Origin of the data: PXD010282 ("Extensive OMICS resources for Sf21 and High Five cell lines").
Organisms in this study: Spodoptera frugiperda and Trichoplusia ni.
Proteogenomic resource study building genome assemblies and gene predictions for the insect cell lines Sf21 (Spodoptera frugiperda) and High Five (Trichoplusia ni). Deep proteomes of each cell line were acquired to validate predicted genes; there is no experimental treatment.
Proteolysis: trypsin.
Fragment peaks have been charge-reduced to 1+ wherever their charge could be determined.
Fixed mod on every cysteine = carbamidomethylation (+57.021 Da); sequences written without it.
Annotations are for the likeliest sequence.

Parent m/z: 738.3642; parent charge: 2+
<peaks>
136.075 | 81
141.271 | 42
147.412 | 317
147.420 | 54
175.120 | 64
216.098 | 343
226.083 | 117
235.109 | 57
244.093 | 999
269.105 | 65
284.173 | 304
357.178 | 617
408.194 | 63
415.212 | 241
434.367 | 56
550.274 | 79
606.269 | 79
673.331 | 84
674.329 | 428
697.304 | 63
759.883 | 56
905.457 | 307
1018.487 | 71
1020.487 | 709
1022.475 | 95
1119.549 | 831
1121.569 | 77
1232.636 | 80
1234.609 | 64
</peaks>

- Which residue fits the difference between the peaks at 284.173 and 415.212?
  That is a gap of 131.039, so it matches methionine (M) (residue mass 131.040).

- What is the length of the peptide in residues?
  Number of residues: 12.

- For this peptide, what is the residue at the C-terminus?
  K, that is, lysine.

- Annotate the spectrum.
  136.075: immonium Y
216.098: a2
226.083: b2-H2O
244.093: b2
269.105: int. MH
284.173: y2
357.178: b3
415.212: y3
905.457: y7
1020.487: y8
1119.549: y9
1232.636: y10

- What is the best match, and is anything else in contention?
  NEIVDYVEVMHK (prob. 99%)